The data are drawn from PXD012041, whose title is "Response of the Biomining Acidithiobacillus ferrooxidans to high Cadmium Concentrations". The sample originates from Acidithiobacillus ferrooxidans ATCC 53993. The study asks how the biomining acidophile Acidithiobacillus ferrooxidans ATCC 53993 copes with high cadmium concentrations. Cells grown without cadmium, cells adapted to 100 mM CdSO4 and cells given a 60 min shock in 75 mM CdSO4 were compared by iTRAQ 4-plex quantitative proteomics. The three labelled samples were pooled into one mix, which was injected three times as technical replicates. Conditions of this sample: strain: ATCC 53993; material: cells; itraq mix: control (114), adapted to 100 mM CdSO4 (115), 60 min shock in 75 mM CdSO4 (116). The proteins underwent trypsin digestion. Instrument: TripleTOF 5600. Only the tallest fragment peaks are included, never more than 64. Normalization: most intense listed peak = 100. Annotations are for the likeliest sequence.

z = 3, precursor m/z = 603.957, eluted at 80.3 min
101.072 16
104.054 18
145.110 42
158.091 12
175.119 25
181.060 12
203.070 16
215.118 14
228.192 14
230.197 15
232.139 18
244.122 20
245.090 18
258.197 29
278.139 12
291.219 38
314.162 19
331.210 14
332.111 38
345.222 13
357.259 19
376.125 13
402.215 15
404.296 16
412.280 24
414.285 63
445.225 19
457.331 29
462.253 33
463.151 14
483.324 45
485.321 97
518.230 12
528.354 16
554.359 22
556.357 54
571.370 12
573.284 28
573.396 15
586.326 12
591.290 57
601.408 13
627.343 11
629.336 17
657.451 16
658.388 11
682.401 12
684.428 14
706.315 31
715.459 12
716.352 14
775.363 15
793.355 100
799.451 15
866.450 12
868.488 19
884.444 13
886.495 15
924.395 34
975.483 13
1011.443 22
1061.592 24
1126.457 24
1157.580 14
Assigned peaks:
- 175.119: y1
- 232.139: y2
- 331.210: y3
- 462.253: y4
- 591.290: y5
- 706.315: y6
- 793.355: y7
- 924.395: y8
- 1011.443: y9
- 1126.457: y10
- 518.230: y15+++
- 258.197: b1
- 357.259: b2
- 414.285: b3
- 485.321: b4
- 556.357: b5
- 684.428: b6
- 799.451: b7
- 158.091: y1-NH3
- 215.118: y2-NH3
- 445.225: y4-NH3
- 573.284: y5-H2O
- 230.197: a1
- 332.111: int(SDE)
- 463.151: int(MSDE)
- 101.072: Imm-Q
- 104.054: Imm-M
- 145.110: tag ion
Rank 1: [iTRAQ4plex]-LVGAAQDSMSDEMVGR (confidence 0.99)
Formula: C70[13C]3H124N21[15N]O27S2
Theoretical neutral mass: 1808.8519 Da
Bond coverage: 15 of 15
Species: Acidithiobacillus ferrooxidans
Neutral mass: 1808.849 Da
Order taken from the database: none